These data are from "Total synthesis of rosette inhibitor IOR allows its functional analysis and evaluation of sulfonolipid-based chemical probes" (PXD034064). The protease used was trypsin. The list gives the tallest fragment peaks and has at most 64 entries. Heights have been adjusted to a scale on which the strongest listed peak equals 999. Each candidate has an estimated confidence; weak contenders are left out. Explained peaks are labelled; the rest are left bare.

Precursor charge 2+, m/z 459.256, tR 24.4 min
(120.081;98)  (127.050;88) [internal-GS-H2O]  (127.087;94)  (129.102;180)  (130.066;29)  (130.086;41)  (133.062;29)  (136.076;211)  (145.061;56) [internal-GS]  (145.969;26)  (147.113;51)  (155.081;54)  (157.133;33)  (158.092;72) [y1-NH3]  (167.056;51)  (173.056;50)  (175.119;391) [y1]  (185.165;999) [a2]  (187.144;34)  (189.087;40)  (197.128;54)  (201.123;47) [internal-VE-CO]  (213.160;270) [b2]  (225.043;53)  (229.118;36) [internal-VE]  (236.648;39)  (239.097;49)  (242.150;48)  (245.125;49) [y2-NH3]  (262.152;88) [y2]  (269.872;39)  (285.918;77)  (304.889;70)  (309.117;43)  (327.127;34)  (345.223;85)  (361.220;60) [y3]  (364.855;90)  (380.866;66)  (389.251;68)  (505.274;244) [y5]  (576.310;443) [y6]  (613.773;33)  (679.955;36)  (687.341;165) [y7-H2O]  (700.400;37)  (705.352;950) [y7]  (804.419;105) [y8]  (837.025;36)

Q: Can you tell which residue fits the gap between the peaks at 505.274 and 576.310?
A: Gap of 71.036 observed, consistent with residue mass 71.037 for alanine (A).

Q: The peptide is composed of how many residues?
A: 9 residues.

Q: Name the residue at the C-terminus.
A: Arginine (R).

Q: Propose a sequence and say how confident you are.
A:
#1 LVEAGSVSR, probability 0.99

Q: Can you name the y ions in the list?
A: y1, y2, y3, y5, y6, y7 and y8.

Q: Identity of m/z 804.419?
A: For m/z 804.419, the assignment is y8: the last 8 residues (VEAGSVSR), charge 1+.

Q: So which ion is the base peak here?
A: You are looking at a2 at m/z 185.165, which corresponds to the first 2 residues (LV), charge 1+, minus CO.